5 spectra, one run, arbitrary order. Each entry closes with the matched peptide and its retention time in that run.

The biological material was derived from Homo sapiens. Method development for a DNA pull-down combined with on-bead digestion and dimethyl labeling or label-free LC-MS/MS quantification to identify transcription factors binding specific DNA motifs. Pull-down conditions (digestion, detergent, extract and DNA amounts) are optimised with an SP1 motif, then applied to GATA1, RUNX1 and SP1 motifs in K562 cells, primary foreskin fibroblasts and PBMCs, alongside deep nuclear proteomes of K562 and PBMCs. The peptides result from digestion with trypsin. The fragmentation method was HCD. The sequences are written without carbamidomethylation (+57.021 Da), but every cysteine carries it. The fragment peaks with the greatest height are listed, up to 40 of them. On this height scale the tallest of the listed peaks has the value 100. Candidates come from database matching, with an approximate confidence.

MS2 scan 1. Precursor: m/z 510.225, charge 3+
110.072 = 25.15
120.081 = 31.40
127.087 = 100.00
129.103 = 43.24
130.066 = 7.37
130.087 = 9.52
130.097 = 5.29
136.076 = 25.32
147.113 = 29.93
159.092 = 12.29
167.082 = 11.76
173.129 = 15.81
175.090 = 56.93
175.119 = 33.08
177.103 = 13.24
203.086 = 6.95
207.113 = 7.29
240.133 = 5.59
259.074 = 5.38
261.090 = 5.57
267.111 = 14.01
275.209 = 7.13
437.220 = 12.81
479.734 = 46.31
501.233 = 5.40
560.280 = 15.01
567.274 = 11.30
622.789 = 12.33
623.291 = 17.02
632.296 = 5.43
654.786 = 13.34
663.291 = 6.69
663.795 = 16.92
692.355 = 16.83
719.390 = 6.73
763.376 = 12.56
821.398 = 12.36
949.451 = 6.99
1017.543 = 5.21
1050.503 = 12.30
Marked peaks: 147.11 -> y1 +K, 275.21 -> y2 +K, 763.38 -> y6, 949.45 -> y7 +W, 1050.50 -> y8 +T, 663.80 -> y10^2 +EM[Oxidation], 203.09 -> b2 +AM, 129.10 -> y1-H2O, 130.09 -> y1-NH3, 632.30 -> y5-NH3, 654.79 -> y10-H2O^2, 175.09 -> a2, 159.09 -> imm. W
Hits:
- AMEM[Oxidation]TWNNMEKK (confidence 0.99)
Recorded at 36.5 min

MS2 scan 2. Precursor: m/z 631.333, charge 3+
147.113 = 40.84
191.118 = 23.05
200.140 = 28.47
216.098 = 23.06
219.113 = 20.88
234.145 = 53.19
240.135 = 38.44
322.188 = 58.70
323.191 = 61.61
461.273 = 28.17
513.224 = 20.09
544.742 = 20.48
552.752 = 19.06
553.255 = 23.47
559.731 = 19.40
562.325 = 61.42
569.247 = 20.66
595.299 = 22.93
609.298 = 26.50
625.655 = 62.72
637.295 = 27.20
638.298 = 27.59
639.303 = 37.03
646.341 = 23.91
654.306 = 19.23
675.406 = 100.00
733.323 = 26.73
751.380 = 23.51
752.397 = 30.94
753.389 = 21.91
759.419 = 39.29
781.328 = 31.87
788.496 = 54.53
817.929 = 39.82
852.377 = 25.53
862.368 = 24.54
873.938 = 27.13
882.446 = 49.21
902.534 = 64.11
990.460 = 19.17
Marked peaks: 147.11 -> y1 +K, 234.15 -> y2 +S, 461.27 -> y4 +NL, 562.33 -> y5 +T, 675.41 -> y6 +I, 788.50 -> y7 +I, 902.53 -> y8 +N, 752.40 -> y13^2, 817.93 -> y14^2 +M, 882.45 -> y15^2 +E, 733.32 -> b6, 862.37 -> b7 +E, 990.46 -> b8 +K, 552.75 -> b9^2 +N, 609.30 -> b10^2 +I, 873.94 -> y15-NH3^2, 240.14 -> b2-H2O, 625.66 -> precursor-NH3^3, 216.10 -> int. TN, 553.26 -> b9^2 13C
Hits:
- KEMTNEEKNIITNLSK (confidence 0.99)
Recorded at 52.1 min

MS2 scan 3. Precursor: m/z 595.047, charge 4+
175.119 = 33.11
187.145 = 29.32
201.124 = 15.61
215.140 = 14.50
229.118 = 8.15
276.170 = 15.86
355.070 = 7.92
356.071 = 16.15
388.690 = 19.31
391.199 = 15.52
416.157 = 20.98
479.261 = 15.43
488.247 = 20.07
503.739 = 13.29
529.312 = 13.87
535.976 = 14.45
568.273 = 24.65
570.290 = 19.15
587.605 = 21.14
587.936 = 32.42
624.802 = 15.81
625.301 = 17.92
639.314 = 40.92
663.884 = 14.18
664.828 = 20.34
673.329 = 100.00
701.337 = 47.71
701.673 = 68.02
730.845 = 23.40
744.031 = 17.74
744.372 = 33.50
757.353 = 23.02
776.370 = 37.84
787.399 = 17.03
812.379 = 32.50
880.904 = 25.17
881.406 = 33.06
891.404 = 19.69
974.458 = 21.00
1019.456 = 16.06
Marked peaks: 175.12 -> y1 +R, 568.27 -> y4 +TYE, 639.31 -> y5 +A, 776.37 -> y6 +H, 388.69 -> y6^2, 891.40 -> y7 +D, 1019.46 -> y8 +Q, 624.80 -> y10^2 +TK, 673.33 -> y11^2 +P, 730.85 -> y12^2 +D, 812.38 -> y13^2 +Y, 880.90 -> y14^2 +H, 587.61 -> y14^3, 625.30 -> y15^3 +I, 701.34 -> y17^3 +DI, 744.03 -> y18^3 +K, 276.17 -> b2 +FK, 391.20 -> b3 +D, 201.12 -> int. DI-CO, 229.12 -> int. DI, 416.16 -> int. HYD, 479.26 -> int. DIIH, 570.29 -> int. PTKQD, 587.94 -> y14^3 13C, 701.67 -> y17^3 13C, 881.41 -> y14^2 13C
Hits:
- FKDIIHYDPTKQDHATYER (confidence 0.99)
Recorded at 48.1 min

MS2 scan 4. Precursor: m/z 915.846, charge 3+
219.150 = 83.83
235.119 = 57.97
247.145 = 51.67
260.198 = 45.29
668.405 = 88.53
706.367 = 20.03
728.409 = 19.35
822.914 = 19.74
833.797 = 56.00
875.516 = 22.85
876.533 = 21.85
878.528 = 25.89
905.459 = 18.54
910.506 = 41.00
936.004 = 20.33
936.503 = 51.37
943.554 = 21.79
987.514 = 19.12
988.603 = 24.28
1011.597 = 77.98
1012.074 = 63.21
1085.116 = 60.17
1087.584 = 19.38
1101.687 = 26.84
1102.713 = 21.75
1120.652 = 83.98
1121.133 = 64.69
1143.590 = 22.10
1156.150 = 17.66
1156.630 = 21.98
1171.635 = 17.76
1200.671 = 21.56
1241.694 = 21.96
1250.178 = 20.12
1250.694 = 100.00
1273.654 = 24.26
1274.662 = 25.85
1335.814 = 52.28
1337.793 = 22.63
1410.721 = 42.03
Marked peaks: 260.20 -> y2 +LK, 875.52 -> y8, 988.60 -> y9 +I, 1101.69 -> y10 +L, 1335.81 -> y12 +PH, 668.41 -> y12^2, 878.53 -> y16^2, 1085.12 -> y19^2 +FHE, 1156.15 -> y21^2 +AA, 1250.18 -> y23^2 +TS, 833.80 -> y23^3, 247.15 -> b2 +VF, 1273.65 -> b12, 1410.72 -> b13 +H, 822.91 -> b15^2 +PH, 936.00 -> b17^2 +LI, 706.37 -> b7-H2O, 219.15 -> a2, 235.12 -> int. HP, 1274.66 -> b12 13C
Hits:
- VFTSAAFHELGLHPHLISTINTVLK (confidence 0.99)
Recorded at 103.5 min

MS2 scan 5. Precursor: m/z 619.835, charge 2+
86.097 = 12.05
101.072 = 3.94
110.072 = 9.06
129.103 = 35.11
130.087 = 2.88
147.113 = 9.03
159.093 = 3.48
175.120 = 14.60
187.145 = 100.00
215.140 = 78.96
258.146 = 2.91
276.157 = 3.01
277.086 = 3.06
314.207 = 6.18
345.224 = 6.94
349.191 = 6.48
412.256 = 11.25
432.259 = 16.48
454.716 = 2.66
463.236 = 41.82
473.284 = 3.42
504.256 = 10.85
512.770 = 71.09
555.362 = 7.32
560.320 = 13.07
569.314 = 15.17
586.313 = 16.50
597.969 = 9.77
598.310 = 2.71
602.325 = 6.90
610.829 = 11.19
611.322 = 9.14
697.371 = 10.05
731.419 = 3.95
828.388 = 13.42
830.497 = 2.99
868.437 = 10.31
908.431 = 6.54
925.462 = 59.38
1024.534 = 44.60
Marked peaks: 175.12 -> y1 +R, 345.22 -> y3 +GI, 432.26 -> y4 +S, 560.32 -> y5 +Q, 697.37 -> y6 +H, 349.19 -> y6^2, 868.44 -> y8 +GN, 925.46 -> y9 +G, 463.24 -> y9^2, 1024.53 -> y10 +V, 512.77 -> y10^2, 569.31 -> y11^2 +L, 215.14 -> b2 +TL, 314.21 -> b3 +V, 908.43 -> y9-NH3, 454.72 -> y9-NH3^2, 504.26 -> y10-NH3^2, 187.15 -> a2, 610.83 -> precursor-H2O^2, 611.32 -> precursor-NH3^2, 258.15 -> int. SGI, 86.10 -> imm. L/I, 101.07 -> imm. Q, 110.07 -> imm. H
Hits:
- TLVGGNHQSGIR (confidence 0.99)
Recorded at 20.9 min